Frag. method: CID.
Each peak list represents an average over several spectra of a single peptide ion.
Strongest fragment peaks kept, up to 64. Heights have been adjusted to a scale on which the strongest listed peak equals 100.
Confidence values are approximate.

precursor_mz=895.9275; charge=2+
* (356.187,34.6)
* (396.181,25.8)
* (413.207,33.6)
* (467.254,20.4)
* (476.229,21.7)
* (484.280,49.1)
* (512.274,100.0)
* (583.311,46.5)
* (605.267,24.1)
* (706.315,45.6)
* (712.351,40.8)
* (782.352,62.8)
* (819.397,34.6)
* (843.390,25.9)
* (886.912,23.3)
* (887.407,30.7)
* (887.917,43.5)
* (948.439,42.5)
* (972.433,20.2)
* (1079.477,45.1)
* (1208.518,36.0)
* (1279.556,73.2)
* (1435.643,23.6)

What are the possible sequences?
1) AGVQGVAEMELTEEEAK 0.99

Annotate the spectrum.
356.187 b4; 396.181 b5-NH3; 413.207 b5; 476.229 y4; 484.280 a6; 512.274 b6; 583.311 b7; 605.267 y5; 706.315 y6; 712.351 b8; 782.352 y14 2+; 819.397 y7; 843.390 b9; 886.912 prec-H2O 2+; 887.407 prec-NH3 2+; 887.917 prec-NH3 2+ isotope; 948.439 y8; 972.433 b10; 1079.477 y9; 1208.518 y10; 1279.556 y11; 1435.643 y13